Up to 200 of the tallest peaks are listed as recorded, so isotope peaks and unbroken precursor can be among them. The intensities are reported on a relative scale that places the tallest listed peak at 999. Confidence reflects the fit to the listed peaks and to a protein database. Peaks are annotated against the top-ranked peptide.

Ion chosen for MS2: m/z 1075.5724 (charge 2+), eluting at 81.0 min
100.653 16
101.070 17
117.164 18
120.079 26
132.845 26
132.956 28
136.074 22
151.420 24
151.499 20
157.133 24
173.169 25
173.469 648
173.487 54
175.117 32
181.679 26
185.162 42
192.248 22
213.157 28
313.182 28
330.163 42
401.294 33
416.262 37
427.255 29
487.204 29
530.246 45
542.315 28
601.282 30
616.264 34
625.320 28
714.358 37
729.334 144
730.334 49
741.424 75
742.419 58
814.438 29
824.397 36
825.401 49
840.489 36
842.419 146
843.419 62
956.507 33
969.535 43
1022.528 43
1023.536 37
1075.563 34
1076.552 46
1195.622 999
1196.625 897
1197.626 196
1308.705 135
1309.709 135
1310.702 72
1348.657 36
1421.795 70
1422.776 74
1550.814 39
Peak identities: 175.117 y1 +R, 416.262 y4 +AGL, 741.424 y7 +PVE, 840.489 y8 +V, 969.535 y9 +E, 1195.622 y11 +PE, 1308.705 y12 +I, 1421.795 y13 +L, 1550.814 y14 +E, 313.182 b3 +IAQ, 729.334 b7, 842.419 b8 +L, 824.397 b8-H2O, 825.401 b8-NH3, 157.133 a2, 1075.563 precursor^2, 427.255 AELI internal, 101.070 imm. Q, 730.334 b7 isotope, 843.419 b8 isotope, 1196.625 y11 isotope, 1197.626 y11 2nd isotope, 1309.709 y12 isotope, 1310.702 y12 2nd isotope
Possible identities:
- IAQSEAELIPEEVPVEAGLR, near certain
Modifications: none; Monoisotopic mass: 2149.1267 Da; Mass error: +1.7 ppm; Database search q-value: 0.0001; Neutral mass: 2149.130 Da; Order not shown by the fragments: I1-Q3, S4-A6, P10-E11, P14-E16, A17-L19

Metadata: The origin of the sample is Labeo rohita. The sample: material: intestine tissue; treatment: vehicle (PBS injection); time: 48 hours post infection. The enzyme used for digestion was trypsin. Acquisition: HCD on Orbitrap Fusion.